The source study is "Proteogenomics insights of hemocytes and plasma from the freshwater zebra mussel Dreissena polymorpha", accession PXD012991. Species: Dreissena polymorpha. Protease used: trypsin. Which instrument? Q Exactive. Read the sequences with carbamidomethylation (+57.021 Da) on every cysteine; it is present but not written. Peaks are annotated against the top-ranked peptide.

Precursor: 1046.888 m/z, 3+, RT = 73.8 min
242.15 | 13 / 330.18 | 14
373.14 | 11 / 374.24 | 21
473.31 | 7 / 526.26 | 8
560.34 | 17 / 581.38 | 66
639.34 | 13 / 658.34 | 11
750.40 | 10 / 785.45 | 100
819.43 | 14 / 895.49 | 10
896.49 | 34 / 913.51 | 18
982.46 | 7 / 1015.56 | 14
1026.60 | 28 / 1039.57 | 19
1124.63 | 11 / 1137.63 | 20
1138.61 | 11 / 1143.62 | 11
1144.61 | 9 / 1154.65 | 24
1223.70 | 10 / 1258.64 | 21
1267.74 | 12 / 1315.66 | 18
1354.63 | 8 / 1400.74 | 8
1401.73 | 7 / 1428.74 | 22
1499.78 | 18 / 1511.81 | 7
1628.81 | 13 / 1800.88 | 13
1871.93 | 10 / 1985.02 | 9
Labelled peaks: 374.24 y3+, 473.31 y4+, 560.34 y5+, 785.45 y7+, 913.51 y8+, 1026.60 y9+, 1154.65 y10+, 1267.74 y11+, 819.43 b7+, 1015.56 b9+, 1143.62 b10+, 1258.64 b11+, 1315.66 b12+, 658.34 b12++, 1428.74 b13+, 1499.78 b14+, 750.40 b14++, 1628.81 b15+, 1800.88 b17+, 1871.93 b18+, 1985.02 b19+, 895.49 y8-H2O+, 896.49 y8-NH3+, 1137.63 y10-NH3+, 330.18 b3-H2O+, 242.15 IQ internal, 373.14 AEGD internal, 526.26 PQSVN internal, 639.34 PQSVNI internal
Candidates: {"LSFVTDRPVQDGLAEGDAIQIQPQSVNIK": "99%"}
Formula: C137H224N38O46; Theoretical neutral mass: 3137.6357 Da; Matched intensity: 76%; Order taken from the database: L1-R7, P8-V9, G16-D17, P23-Q24, N27-K29